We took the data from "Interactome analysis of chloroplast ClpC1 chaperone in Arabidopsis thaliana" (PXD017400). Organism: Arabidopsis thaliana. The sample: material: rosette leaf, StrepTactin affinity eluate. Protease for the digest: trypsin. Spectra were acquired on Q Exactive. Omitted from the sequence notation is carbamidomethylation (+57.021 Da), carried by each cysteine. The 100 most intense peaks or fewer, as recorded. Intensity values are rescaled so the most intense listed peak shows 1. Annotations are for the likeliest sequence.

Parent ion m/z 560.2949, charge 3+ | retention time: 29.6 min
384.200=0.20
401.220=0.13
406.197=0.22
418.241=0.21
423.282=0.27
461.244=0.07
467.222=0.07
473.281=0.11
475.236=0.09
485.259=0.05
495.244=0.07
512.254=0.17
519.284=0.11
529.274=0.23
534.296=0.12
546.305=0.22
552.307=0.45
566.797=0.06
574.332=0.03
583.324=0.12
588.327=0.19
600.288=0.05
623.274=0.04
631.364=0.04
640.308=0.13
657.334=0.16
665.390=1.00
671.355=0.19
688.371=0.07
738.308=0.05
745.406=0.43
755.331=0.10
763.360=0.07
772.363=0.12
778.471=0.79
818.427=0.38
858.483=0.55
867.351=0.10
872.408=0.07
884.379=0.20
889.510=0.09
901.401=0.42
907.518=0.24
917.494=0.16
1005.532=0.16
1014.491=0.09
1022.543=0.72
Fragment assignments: b4 = 401.22, LEY internal = 406.20, b5-NH3 = 512.25, ILEY internal = 519.28, b5 = 529.27, y4-H2O = 534.30, y4 = 552.31, y9-H2O++ = 566.80, b6-NH3 = 640.31, b6 = 657.33, y5 = 665.39, b7-NH3 = 755.33, b7 = 772.36, y6 = 778.47, b8-NH3 = 884.38, y7-H2O = 889.51, b8 = 901.40, y7 = 907.52, b9 = 1014.49, y8 = 1022.54
Call: KSANQQN[+0.9840]EILEYLK
Estimated confidence: very strong, 99%
Modified residues: deamidation on N7
Calculated mass: 1677.8574 Da
Precursor error: +3.3 ppm
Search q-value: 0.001
Measured neutral mass: 1677.863 Da